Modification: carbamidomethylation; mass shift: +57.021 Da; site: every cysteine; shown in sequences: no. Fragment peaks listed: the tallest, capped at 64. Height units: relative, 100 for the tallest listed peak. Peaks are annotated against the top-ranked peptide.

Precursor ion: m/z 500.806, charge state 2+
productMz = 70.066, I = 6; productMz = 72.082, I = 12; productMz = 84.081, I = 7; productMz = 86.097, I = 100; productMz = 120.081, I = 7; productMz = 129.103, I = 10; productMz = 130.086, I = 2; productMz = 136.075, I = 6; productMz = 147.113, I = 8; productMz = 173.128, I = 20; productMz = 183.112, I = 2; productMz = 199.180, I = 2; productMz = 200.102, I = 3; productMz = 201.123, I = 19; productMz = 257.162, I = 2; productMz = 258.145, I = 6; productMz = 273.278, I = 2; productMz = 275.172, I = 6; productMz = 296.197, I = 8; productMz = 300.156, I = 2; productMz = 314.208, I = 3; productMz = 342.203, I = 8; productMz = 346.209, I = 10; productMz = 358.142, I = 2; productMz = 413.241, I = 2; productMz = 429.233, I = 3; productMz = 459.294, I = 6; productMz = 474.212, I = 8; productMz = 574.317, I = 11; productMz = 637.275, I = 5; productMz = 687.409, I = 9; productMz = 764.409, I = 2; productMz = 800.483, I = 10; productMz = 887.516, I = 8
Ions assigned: [(147.113, "y1 +K"), (275.172, "y2 +Q"), (346.209, "y3 +A"), (459.294, "y4 +I"), (574.317, "y5 +D"), (687.409, "y6 +L"), (800.483, "y7 +L"), (887.516, "y8 +S"), (201.123, "b2 +IS"), (314.208, "b3 +L"), (129.103, "y1-H2O"), (130.086, "y1-NH3"), (257.162, "y2-H2O"), (258.145, "y2-NH3"), (183.112, "b2-H2O"), (296.197, "b3-H2O"), (173.128, "a2"), (200.102, "internal AQ"), (300.156, "internal DIA"), (342.203, "internal LLD"), (413.241, "internal LDIA"), (429.233, "internal SLLD"), (84.081, "imm. K-NH3"), (86.097, "imm. L/I")]
First choice: ISLLDIAQK (confidence 0.99)
Modifications: none
Share of listed intensity explained: 84%
Measured neutral mass: 999.597 Da

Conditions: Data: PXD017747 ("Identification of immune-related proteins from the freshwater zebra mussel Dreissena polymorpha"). Sample source (organism): Dreissena polymorpha. Protease: trypsin. The instrument was Q Exactive HF.